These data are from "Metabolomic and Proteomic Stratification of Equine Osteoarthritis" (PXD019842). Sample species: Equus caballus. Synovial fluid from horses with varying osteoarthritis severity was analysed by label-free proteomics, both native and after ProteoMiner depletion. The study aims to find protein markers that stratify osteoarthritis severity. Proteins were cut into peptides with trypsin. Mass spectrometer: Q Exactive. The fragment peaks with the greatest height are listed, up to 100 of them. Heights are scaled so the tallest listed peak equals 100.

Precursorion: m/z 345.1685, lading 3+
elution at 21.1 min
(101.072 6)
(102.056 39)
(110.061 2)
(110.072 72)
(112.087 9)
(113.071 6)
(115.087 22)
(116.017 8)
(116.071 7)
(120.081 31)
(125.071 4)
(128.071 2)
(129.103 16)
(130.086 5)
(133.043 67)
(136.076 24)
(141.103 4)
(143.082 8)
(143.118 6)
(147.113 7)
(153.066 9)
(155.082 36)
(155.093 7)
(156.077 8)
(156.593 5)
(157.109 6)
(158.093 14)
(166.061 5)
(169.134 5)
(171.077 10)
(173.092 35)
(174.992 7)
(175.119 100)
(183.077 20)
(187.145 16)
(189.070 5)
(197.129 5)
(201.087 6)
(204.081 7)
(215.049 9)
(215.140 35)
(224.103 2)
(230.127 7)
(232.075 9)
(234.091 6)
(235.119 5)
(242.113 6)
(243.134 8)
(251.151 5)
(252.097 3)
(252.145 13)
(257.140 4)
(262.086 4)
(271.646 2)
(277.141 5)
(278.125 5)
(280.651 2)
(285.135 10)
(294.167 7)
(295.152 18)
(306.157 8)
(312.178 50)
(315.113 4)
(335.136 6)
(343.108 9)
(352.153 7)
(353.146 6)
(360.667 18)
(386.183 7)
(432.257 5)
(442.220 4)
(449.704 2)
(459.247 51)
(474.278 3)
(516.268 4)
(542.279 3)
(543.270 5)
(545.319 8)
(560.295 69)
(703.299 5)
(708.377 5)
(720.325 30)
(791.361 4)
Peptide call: LEAC(+57.02)TFHR
Posterior probability: 99%
PTMs: carbamidomethylation on C4
Chemical formula: C44H68N14O13S
Precursor error: +2.5 ppm
Explained intensity: 68%
Bonds covered: 6 of 7
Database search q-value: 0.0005
Observed mass: 1032.484 Da
Cleavage: one end was not made by the enzyme
Residues whose order the peaks leave open: L1-E2
Peak identities:
102.056: imm(E)
110.072: imm(H)
112.087: imm(R-NH3)
120.081: imm(F)
133.043: imm(C(cam))
156.593: y2^2+
157.109: y1-H2O
158.093: y1-NH3
173.092: int(EA-CO)
175.119: y1
183.077: int(EA-H2O)
201.087: int(EA)
204.081: int(AC(+57.02)-CO)
215.140: a2
230.127: y3^2+
232.075: int(AC(+57.02))
234.091: int(C(+57.02)T-CO)
243.134: b2
257.140: int(FH-CO)
262.086: int(C(+57.02)T)
271.646: y4-H2O^2+
280.651: y4^2+
285.135: int(FH)
294.167: y2-H2O
295.152: y2-NH3
312.178: y2
352.153: y5-NH3^2+
360.667: y5^2+
386.183: int(TFH)
442.220: y3-NH3
459.247: y3
542.279: y4-H2O
543.270: y4-NH3
560.295: y4
703.299: y5-NH3
720.325: y5
791.361: y6